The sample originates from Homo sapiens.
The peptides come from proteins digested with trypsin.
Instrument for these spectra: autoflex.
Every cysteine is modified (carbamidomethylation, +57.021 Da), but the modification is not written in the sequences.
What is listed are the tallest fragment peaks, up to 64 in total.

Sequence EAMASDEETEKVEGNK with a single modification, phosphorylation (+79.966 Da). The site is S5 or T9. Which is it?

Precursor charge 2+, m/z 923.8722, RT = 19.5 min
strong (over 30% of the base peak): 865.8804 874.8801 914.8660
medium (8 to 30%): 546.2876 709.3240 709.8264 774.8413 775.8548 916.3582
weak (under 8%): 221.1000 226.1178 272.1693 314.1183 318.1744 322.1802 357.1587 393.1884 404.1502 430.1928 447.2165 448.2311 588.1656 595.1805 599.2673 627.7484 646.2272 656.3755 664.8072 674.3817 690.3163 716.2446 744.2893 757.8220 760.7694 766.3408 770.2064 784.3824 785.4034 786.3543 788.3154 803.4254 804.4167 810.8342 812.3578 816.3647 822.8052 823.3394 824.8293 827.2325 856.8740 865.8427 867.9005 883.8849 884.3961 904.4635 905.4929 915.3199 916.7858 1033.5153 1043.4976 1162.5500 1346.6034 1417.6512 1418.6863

Localized to S5: EAMAS[Phospho]DEETEKVEGNK. On the basis of y8 at 904.4635, y9 at 1033.5153 and y10 at 1162.5500, the site that fits is S5, not T9.

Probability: 0.99
Labelled peaks: 314.1183 = b3-H2O | 318.1744 = y3 | 430.1928 = y4-NH3 | 447.2165 = y4 | 546.2876 = y5 | 656.3755 = y6-H2O | 674.3817 = y6 | 709.3240 = y13-H3PO4++ | 709.8264 = y13-H3PO4++ isotope | 716.2446 = b7-H3PO4 | 774.8413 = y14-H3PO4++ | 785.4034 = y7-H2O | 803.4254 = y7 | 874.8801 = precursor-H3PO4++ | 904.4635 = y8 | 914.8660 = precursor-H2O++ | 1033.5153 = y9 | 1162.5500 = y10 | 1346.6034 = y12-H3PO4 | 1417.6512 = y13-H3PO4